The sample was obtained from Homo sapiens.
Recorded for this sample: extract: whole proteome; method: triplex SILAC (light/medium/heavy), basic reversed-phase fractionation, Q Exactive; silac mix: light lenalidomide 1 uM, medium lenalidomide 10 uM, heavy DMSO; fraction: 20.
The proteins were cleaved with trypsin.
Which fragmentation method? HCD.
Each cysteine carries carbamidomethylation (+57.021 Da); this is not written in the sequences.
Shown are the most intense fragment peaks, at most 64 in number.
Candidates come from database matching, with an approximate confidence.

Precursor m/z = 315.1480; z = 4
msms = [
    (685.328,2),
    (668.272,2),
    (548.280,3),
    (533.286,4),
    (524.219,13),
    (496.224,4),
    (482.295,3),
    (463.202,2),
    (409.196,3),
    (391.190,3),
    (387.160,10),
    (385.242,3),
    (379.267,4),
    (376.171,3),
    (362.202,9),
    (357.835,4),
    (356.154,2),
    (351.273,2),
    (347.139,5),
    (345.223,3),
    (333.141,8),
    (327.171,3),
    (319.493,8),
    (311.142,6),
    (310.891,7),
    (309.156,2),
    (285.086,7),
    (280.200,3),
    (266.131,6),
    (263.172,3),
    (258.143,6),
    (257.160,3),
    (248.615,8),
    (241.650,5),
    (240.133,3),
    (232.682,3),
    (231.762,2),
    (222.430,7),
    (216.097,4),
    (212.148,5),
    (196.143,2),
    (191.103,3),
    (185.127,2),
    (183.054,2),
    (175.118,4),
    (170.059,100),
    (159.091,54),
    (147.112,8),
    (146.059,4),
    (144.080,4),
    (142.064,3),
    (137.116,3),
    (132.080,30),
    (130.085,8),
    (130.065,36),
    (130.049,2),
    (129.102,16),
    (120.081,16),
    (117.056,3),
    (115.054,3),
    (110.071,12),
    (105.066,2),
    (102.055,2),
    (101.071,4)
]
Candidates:
#1 WDDRHWSQK | 0.99
PTMs: none
Molecular formula: C56H76N18O16
Backbone bonds with an ion: 5 of 8
Protein match: Probable ATP-dependent RNA helicase DDX23 (DDX23, Q9BUQ8)
Protein positions: 352-360
Measured neutral mass: 1256.563 Da
Residues whose order the peaks leave open: D3-H5, S7-Q8
Peak assignments:
- 147.112: y1
- 362.202: y3
- 548.280: y4
- 319.493: y7+++
- 357.835: y8+++
- 129.102: y1-H2O
- 130.085: y1-NH3
- 257.160: y2-H2O
- 258.143: y2-NH3
- 266.131: y4-NH3++
- 347.139: b5-NH3++
- 310.891: prec-NH3++++
- 387.160: internal DDR
- 524.219: internal DDRH
- 101.071: immonium Q
- 110.071: immonium H
- 159.091: immonium W
- 311.142: prec-NH3++++ isotope